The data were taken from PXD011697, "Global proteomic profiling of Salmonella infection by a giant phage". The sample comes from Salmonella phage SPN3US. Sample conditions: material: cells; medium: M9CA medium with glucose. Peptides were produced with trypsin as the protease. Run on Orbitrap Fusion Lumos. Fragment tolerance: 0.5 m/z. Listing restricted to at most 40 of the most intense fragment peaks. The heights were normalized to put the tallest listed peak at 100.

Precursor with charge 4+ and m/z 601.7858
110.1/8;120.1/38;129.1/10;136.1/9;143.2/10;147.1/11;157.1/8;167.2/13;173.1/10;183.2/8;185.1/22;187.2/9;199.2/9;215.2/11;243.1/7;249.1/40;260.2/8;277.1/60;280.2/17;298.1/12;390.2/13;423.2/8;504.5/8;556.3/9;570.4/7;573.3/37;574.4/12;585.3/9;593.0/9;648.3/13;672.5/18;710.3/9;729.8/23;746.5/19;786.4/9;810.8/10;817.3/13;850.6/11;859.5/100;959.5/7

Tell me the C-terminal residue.
That is lysine (K).

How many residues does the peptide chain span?
Residues: 20.

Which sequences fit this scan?
FELPSIPENC[Carbamidomethyl]GHNAHMFYIK (99%)

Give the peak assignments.
  147.1 y1+
  260.2 y2+
  423.2 y3+
  570.4 y4+
  746.5 y12++
  810.8 y13++
  859.5 y14++
  573.3 y14+++
  959.5 y16++
  672.5 y17+++
  277.1 b2+
  390.2 b3+
  129.1 y1-H2O+
  243.1 y2-NH3+
  850.6 y14-H2O++
  556.3 b5-H2O+
  585.3 b10-H2O++
  249.1 a2+
  110.1 immonium H
  120.1 immonium F
  136.1 immonium Y

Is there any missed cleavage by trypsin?
None.